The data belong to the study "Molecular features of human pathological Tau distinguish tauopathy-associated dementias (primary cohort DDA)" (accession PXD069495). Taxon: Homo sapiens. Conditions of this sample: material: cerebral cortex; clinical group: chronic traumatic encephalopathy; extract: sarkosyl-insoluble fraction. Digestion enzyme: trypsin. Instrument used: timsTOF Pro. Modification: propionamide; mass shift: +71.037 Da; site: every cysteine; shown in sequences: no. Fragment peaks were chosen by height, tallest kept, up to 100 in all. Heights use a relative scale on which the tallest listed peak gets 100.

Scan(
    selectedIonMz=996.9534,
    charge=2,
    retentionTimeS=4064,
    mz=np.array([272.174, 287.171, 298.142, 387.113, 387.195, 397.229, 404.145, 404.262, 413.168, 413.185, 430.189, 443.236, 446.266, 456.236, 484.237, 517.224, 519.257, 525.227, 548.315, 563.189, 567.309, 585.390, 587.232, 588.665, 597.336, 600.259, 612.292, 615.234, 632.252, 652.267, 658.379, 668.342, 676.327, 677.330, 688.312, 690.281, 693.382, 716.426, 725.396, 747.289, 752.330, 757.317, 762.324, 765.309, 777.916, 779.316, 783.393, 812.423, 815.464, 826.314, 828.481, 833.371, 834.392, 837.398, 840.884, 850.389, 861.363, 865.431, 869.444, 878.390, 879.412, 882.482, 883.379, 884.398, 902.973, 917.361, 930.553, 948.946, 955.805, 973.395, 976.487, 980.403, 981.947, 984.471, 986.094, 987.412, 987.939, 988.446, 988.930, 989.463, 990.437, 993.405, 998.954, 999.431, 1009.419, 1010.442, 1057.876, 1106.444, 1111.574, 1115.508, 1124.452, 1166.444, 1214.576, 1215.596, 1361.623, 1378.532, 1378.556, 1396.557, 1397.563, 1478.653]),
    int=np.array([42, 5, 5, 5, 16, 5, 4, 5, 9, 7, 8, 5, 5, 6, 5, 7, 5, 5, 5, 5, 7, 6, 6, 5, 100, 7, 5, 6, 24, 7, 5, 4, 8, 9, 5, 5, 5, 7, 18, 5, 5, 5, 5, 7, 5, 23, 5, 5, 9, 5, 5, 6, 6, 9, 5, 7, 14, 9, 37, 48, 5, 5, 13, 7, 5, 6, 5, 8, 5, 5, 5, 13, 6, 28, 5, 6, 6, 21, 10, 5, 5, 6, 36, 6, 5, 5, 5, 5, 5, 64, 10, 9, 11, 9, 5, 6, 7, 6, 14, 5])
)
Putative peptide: NLSDSDFVMDGSQPLDPR
Reliability: confident, 99%
Calculated mass: 1991.8895 Da; Matched intensity: 55%; Bonds covered: 13 of 17; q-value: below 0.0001; Neutral mass: 1991.892 Da; Specificity: one end was not made by the enzyme
What each peak is:
272.17 y2+
387.20 y3+
597.34 y5+
725.40 y6+
812.42 y7+
869.44 y8+
984.47 y9+
1115.51 y10+
1214.58 y11+
883.38 y16++
430.19 b4+
517.22 b5+
632.25 b6+
779.32 b7+
878.39 b8+
1009.42 b9+
1124.45 b10+
1396.56 b13+
484.24 y9-NH3++
298.14 b3-NH3+
413.17 b4-NH3+
615.23 b6-NH3+
861.36 b8-NH3+
1106.44 b10-H2O+
1378.56 b13-H2O+
287.17 a3+
850.39 a8+
987.94 parent-H2O++
988.45 parent-NH3++